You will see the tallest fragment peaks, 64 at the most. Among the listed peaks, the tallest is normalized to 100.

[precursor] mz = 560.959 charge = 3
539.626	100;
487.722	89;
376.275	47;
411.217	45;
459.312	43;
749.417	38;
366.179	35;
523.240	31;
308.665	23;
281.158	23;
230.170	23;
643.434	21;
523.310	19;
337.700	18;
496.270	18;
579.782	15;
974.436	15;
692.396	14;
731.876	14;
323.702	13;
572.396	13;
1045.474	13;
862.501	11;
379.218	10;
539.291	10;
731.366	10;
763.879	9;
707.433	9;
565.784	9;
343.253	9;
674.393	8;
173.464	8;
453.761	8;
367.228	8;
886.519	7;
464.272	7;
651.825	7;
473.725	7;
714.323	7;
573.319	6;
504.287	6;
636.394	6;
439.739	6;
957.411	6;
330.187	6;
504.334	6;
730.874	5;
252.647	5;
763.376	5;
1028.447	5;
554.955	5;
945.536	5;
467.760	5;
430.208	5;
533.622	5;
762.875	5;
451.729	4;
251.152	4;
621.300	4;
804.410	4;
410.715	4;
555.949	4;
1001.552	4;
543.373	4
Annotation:
376.275,y1
523.310,y2
636.394,y3
707.433,y4
251.152,b2(2+)
308.665,b3(2+)
366.179,b4(2+)
430.208,b6(2+)
974.436,b7
487.722,b7(2+)
1045.474,b8
523.240,b8(2+)
579.782,b9(2+)
459.312,y2-CH4SO
572.396,y3-CH4SO
643.434,y4-CH4SO
886.519,y7-CH4SO
1001.552,y8-CH4SO
714.323,b4-NH3
957.411,b7-NH3
1028.447,b8-NH3
539.626,prec-CH4SO(3+)
554.955,prec-H2O(3+)
230.170,tag ion
Proposed peptide: [TMT6plex]-RDDDAGDALM[Oxidation]K[TMT6plex] (99%)
Modifications: a TMT 6/10/11-plex tag on the N-terminus, oxidation on M10 and a TMT 6/10/11-plex tag on K11 | Chemical formula: C63[13C]8H119N17[15N]2O25S | Theoretical neutral mass: 1679.8554 Da | From protein: Band 7 domain-containing protein (CTHT_0019930, G0S372) | Position in protein: 103-113 | Residues the ladder does not order: R1-D2, A5-G6
Further peaks fit a co-eluting peptide: [TMT6plex]-HHGIM[Oxidation]IGMGQK[TMT6plex]/3 at m/z 561.65, with b2 504.287, y2 504.334, b4 674.393, y4 692.396, y5 749.417, y6 862.501

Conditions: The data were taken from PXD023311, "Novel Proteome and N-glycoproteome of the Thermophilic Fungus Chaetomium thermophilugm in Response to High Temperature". Source species: Thermochaetoides thermophila. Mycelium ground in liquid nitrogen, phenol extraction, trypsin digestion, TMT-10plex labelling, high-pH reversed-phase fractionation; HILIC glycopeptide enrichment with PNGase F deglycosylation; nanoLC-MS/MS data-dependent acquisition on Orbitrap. Protein cleavage by trypsin. Which instrument and fragmentation? Q Exactive Plus and HCD.